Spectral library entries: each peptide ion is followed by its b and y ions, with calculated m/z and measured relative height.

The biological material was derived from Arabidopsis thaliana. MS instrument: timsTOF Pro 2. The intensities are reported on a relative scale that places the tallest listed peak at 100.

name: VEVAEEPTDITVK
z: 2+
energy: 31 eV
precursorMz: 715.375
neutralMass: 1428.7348
mz: [399.224,460.313,528.266,773.440,1031.526,1083.521,1102.563]
rel_int: [40,13,45,100,31,45,15]
ion: ["b4","y4","b5","y7","y9","b10","y10"]

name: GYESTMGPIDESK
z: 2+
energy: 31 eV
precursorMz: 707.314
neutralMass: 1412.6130
mz: [591.298,688.351,745.373,876.413,977.461,1064.493]
rel_int: [80,76,39,100,35,83]
ion: ["y5","y6","y7","y8","y9","y10"]

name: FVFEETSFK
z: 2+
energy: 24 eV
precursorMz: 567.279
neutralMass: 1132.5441
mz: [247.144,381.213,523.255,611.304,740.346,753.345,887.415]
rel_int: [64,63,51,78,40,18,100]
ion: ["b2","y3","b4","y5","y6","b6","y7"]

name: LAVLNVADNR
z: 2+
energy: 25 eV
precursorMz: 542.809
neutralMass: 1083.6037
mz: [284.197,289.162,404.189,475.226,511.324,574.294,610.392,688.337,801.421,900.490,971.527]
rel_int: [18,86,49,95,6,67,47,100,79,55,59]
ion: ["b3","y2","y3","y4","b5","y5","b6","y6","y7","y8","y9"]

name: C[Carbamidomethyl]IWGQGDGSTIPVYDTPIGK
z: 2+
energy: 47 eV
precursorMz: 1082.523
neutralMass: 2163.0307
mz: [414.271,515.319,630.346,793.409,892.477,989.530,1102.614,1203.662,1290.694,1347.715,1462.742,1519.764]
rel_int: [82,68,100,96,33,79,43,34,65,71,10,53]
ion: ["y4","y5","y6","y7","y8","y9","y10","y11","y12","y13","y14","y15"]

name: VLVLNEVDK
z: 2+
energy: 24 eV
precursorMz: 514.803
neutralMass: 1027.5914
mz: [312.228,490.251,604.294,717.378,816.446,929.530]
rel_int: [54,28,36,100,65,47]
ion: ["b3","y4","y5","y6","y7","y8"]

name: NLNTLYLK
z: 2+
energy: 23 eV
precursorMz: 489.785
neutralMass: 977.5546
mz: [423.260,536.344,637.392,719.372,751.435,864.519]
rel_int: [80,73,98,66,40,100]
ion: ["y3","y4","y5","b6","y6","y7"]

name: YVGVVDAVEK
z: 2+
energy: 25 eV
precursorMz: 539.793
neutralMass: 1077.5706
mz: [320.160,446.261,518.297,561.288,660.356,816.446,915.515]
rel_int: [77,57,100,69,56,68,32]
ion: ["b3","y4","b5","y5","y6","y8","y9"]

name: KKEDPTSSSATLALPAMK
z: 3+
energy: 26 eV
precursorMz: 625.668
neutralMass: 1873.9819
mz: [446.243,501.267,559.327,566.778,623.320,630.364,658.838,687.869,743.448,763.907,844.496,873.431,915.533,960.463,1002.565,1031.500]
rel_int: [55,34,47,100,88,50,50,72,42,78,57,92,44,96,58,53]
ion: ["y4","b4","y5","b11 2+","b12 2+","y6","b13 2+","y14 2+","y7","b15 2+","y8","b8","y9","b9","y10","b10"]